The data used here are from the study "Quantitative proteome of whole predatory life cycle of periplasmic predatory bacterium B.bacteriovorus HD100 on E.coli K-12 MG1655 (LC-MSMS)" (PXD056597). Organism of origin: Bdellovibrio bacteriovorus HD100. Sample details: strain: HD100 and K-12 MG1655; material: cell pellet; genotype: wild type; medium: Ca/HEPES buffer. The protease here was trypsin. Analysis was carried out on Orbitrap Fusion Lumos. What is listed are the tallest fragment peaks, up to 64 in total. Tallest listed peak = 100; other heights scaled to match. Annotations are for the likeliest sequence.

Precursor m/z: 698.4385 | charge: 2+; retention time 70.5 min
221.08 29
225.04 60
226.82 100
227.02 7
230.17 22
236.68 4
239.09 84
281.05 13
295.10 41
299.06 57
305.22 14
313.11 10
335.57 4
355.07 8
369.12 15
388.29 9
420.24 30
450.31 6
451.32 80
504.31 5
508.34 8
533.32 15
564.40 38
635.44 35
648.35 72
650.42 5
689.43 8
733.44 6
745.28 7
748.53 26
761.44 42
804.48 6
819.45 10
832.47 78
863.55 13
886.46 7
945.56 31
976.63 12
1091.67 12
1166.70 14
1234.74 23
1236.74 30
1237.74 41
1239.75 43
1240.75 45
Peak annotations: y_1 (451.32), y_2 (564.40), y_3 (635.44), y_4 (748.53), y_5 (863.55), y_6 (976.63), b_1 (420.24), b_2 (533.32), b_3 (648.35), b_4 (761.44), b_5 (832.47), b_6 (945.56), a_4 (733.44), a_5 (804.48), prec-H2O^2 (689.43), cleaved tag (305.22)
Candidates:
1. [TMTpro]-DIDLAIK[TMTpro] | 50%
2. [TMTpro]-DIDIALK[TMTpro] | 50%
These differ only by I and L, which have the same mass.
Measured neutral mass: 1394.862 Da